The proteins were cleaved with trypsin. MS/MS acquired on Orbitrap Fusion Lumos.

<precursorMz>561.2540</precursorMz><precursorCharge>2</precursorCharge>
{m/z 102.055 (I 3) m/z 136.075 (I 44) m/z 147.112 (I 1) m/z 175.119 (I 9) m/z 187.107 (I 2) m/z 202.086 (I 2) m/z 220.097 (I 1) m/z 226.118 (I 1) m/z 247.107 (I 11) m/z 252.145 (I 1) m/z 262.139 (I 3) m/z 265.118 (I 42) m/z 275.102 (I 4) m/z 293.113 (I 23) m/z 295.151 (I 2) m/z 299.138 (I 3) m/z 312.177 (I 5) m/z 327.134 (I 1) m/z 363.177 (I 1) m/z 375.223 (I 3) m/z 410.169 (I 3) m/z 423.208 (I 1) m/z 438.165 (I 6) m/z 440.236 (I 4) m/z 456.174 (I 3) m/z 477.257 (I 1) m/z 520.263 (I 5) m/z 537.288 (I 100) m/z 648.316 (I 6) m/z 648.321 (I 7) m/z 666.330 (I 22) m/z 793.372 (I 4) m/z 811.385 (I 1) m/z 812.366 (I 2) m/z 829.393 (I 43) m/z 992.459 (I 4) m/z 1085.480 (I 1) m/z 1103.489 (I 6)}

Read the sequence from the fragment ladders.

The precursor has m/z 561.2540 and charge 2+, which gives a neutral mass of 1120.493 Da.

For the y series, read from the C-terminus and start from water plus a proton (19.018):
y1 175.119: +156.101 = R
y2 312.177: +137.058 = H
y3 440.236: +128.059 = Q
y4 537.288: +97.052 = P
y5 666.330: +129.042 = E
y6 829.393: +163.063 = Y
y7 992.459: +163.066 = Y
MH+ exceeds the last y ion by 129.04, corresponding to E

Start at 1.007 (a proton) and follow the b series from the N-terminus:
b2 293.113: +292.106 = a gap that could be E + Y
b3 456.174: +163.061 = Y

The matched peptide reads EYYEPQHR and has a calculated mass of 1120.494 Da.

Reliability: very high, 99%
Ions assigned: y4 = 537.288 | Y immonium = 136.075 | y6 = 829.393 | a2 = 265.118 | b2 = 293.113 | y5 = 666.330 | y1 = 175.119 | y5-H2O = 648.321 | b3-H2O = 438.165 | y2 = 312.177 | y4-NH3 = 520.263 | y7 = 992.459 | y3 = 440.236 | b2-H2O = 275.102 | internal YY-CO = 299.138 | b3 = 456.174 | a1 = 102.055 | y6-NH3 = 812.366 | y2-NH3 = 295.151 | internal PQ = 226.118 | internal YY = 327.134 | internal PQH = 363.177 | y3-NH3 = 423.208 | y6-H2O = 811.385